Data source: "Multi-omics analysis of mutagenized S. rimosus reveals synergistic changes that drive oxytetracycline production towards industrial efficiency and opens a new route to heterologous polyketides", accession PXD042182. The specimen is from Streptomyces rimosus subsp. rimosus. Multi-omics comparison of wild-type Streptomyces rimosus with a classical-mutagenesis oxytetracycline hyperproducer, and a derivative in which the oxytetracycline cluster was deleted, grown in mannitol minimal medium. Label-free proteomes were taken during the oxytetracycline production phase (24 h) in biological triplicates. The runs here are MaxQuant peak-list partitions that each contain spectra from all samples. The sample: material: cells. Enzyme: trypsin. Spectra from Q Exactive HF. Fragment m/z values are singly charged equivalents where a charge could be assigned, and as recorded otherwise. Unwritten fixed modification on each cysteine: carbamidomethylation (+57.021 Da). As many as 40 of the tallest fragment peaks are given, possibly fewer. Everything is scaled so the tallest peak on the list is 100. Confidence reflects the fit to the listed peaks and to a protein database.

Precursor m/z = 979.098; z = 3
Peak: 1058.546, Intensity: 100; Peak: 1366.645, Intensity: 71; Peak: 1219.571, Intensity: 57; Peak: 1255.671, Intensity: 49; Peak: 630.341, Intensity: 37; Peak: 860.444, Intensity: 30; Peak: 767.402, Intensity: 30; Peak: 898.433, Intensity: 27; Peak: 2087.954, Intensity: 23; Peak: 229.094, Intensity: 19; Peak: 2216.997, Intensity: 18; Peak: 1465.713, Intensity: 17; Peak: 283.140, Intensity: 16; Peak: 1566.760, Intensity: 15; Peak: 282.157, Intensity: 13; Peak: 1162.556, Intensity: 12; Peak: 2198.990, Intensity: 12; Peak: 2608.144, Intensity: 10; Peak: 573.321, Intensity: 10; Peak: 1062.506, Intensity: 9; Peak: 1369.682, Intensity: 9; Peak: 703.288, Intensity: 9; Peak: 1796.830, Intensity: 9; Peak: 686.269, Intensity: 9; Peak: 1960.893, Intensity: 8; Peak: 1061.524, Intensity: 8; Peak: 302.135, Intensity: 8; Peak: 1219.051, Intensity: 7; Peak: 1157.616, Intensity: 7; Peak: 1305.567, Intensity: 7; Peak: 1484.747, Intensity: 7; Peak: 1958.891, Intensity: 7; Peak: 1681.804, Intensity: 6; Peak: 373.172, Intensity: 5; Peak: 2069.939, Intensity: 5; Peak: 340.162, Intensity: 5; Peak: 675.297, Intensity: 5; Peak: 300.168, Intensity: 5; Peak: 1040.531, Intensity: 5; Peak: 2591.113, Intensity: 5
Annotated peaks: 573.32 y5, 630.34 y6, 767.40 y7, 1162.56 y10, 1219.57 y11, 1366.65 y12, 1465.71 y13, 1566.76 y14, 1681.80 y15, 1958.89 y17, 2608.14 y24, 229.09 b3, 2069.94 y19-NH3, 2198.99 y20-NH3, 2591.11 y24-NH3
ID: GNGVGDGYEGAYNDTVFGTYMHGPVMAR
Probability: 0.90
Calculated monoisotopic mass: 2934.2701 Da; Matched intensity: 44%; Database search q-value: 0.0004; Protein: Lipid II isoglutaminyl synthase (glutamine-hydrolyzing) subunit GatD (cobB4, A0ABY3ZCR1); Residues: 174-201; Order not shown by the fragments: G1-G3, G5-A11, Y12-N13, T19-M21, P24-R28